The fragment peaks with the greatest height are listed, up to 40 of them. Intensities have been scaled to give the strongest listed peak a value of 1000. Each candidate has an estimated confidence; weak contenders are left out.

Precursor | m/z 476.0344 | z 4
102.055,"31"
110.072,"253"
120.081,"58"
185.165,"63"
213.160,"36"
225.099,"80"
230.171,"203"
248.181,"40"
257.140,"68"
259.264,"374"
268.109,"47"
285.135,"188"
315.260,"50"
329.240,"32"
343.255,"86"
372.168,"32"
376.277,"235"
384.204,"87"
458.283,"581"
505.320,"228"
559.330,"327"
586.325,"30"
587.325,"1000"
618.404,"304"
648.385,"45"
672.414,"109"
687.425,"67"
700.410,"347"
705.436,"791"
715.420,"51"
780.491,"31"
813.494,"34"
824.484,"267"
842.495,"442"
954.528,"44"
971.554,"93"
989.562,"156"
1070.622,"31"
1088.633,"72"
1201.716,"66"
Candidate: (tmt)-IDEIIVFHSLEK(tmt)
ID confidence: 99%
Modifications: a TMT 6/10/11-plex tag on the N-terminus and a TMT 6/10/11-plex tag on K12; Elemental formula: C83[13C]8H147N17[15N]2O24; Theoretical neutral mass: 1900.1075 Da; Mass error: +0.5 ppm; Intensity explained: 90%; Cleavages seen: 11 of 11; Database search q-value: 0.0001; Residues whose order the peaks leave open: none
Peaks accounted for:
- immonium E, 102.055
- immonium H, 110.072
- immonium F, 120.081
- int. IV-28, 185.165
- int. IV, 213.160
- int. HS, 225.099
- intact tag, 230.171
- int. FH-28, 257.140
- int. FH, 285.135
- a1, 315.260
- b1, 343.255
- int. FHS, 372.168
- y1, 376.277
- int. VFH, 384.204
- b2, 458.283
- y2, 505.320
- a3, 559.330
- b3, 587.325
- y3, 618.404
- a4, 672.414
- y4-18, 687.425
- b4, 700.410
- y4, 705.436
- b5, 813.494
- y5-18, 824.484
- y5, 842.495
- y6-18, 971.554
- y6, 989.562
- y7-18, 1070.622
- y7, 1088.633
- y8, 1201.716

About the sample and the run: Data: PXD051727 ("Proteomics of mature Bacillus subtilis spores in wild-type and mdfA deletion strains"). The sample under study is from Bacillus subtilis PY79. Experimental condition: strain: PY79; material: mature spores; extract: high pH reversed-phase peptide fraction; fraction: 5. Proteolysis was carried out with trypsin. Which instrument? Orbitrap Fusion.